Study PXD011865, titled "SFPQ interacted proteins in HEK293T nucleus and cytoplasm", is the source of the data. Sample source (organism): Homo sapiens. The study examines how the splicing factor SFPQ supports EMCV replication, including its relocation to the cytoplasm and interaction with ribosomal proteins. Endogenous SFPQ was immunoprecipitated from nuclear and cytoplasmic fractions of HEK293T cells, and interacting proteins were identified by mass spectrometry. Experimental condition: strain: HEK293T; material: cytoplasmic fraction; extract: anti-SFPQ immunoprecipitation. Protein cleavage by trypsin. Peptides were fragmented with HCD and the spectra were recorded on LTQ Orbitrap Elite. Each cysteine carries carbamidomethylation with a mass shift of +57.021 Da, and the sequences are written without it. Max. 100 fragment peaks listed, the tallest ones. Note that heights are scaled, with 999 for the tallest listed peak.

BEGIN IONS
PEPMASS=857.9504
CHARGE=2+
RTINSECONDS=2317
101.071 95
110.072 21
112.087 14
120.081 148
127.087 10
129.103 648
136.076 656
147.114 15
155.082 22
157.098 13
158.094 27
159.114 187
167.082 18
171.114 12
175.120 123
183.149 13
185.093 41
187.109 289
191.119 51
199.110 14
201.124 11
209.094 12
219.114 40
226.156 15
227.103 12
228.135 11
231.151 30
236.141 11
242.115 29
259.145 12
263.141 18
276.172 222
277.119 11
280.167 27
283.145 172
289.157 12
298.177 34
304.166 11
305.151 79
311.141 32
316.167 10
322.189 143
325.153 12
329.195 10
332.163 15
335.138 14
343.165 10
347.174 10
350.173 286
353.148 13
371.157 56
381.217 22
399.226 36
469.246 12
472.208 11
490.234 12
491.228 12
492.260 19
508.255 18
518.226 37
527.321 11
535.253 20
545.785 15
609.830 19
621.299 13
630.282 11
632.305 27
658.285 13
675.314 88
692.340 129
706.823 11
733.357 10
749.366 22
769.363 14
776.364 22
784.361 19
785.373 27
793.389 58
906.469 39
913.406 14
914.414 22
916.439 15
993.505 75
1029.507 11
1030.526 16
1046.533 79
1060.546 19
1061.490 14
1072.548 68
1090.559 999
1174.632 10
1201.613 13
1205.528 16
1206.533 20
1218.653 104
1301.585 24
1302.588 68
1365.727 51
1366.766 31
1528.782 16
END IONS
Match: SVYFKPSLTPSGEFR
ID confidence: almost certain, 99%
PTMs: none | Monoisotopic mass: 1713.8726 Da | Precursor error: +7.9 ppm | Intensity explained: 71% | Bond coverage: 11 of 14 | From protein: Nuclear pore complex protein Nup153 (NUP153, P49790) | Residues: 380-394 | Species: Homo sapiens | Neutral mass: 1713.886 Da | Order not fixed by the main ion series: S1-V2, P10-S11, G12-E13
Peak identities:
- 175.120: y1
- 322.189: y2
- 508.255: y4
- 692.340: y6
- 793.389: y7
- 906.469: y8
- 993.505: y9
- 1090.559: y10
- 545.785: y10²⁺
- 1218.653: y11
- 609.830: y11²⁺
- 1365.727: y12
- 1528.782: y13
- 187.109: b2
- 350.173: b3
- 158.094: y1-NH3
- 491.228: y4-NH3
- 675.314: y6-NH3
- 776.364: y7-NH3
- 1072.548: y10-H2O
- 332.163: b3-H2O
- 159.114: a2
- 157.098: internal PS-CO
- 167.082: internal PS-H2O
- 171.114: internal TP-CO
- 185.093: internal PS
- 199.110: internal TP
- 201.124: internal SL
- 226.156: internal KP
- 242.115: internal PSG
- 263.141: internal VY
- 276.172: internal FK
- 277.119: internal EF
- 280.167: internal PSL-H2O
- 283.145: internal YF-CO
- 298.177: internal PSL
- 311.141: internal YF
- 343.165: internal TPSG
- 371.157: internal PSGE
- 399.226: internal PSLT
- 518.226: internal PSGEF
- 112.087: immonium R-NH3
- 120.081: immonium F
- 136.076: immonium Y